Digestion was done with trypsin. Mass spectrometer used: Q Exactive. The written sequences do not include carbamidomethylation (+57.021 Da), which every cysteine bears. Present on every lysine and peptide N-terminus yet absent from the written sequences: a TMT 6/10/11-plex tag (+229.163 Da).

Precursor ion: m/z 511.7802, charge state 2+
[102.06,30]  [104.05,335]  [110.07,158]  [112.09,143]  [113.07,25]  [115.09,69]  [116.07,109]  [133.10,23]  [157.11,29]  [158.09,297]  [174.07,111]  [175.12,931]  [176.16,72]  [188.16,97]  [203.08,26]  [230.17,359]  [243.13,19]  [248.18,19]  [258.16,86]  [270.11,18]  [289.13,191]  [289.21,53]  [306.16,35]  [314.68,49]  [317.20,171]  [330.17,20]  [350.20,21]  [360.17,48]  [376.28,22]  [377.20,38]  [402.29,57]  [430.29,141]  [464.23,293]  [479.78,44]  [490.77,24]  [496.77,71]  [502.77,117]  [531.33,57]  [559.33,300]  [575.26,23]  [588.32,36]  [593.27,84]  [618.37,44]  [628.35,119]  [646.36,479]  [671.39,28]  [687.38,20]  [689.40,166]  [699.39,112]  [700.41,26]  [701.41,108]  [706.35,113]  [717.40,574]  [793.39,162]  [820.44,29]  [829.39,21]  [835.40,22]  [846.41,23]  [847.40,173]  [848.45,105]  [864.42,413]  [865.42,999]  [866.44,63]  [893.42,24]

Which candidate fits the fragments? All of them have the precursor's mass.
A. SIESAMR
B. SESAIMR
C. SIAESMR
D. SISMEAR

A
The number of matched b and y ions is 11 for A, 6 for B, 8 for C and 6 for D.

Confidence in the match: 99%
Assigned peaks:
  175.12 y1
  717.40 b5
  646.36 b4
  230.17 cleaved tag
  104.05 imm(M)
  559.33 b3
  158.09 y1-NH3
  464.23 y4
  289.13 y2-NH3
  317.20 b1
  689.40 a5
  112.09 imm(R-NH3)
  430.29 b2
  628.35 b4-H2O
  502.77 parent-H2O^2
  706.35 y6
  699.39 b5-H2O
  593.27 y5
  531.33 a3
  402.29 a2
  289.21 a1
  360.17 y3-NH3
  618.37 a4
  377.20 y3
  306.16 y2
  102.06 imm(E)
  157.11 y1-H2O
  203.08 AM internal
  575.26 y5-H2O
  330.17 IES internal
  243.13 IE internal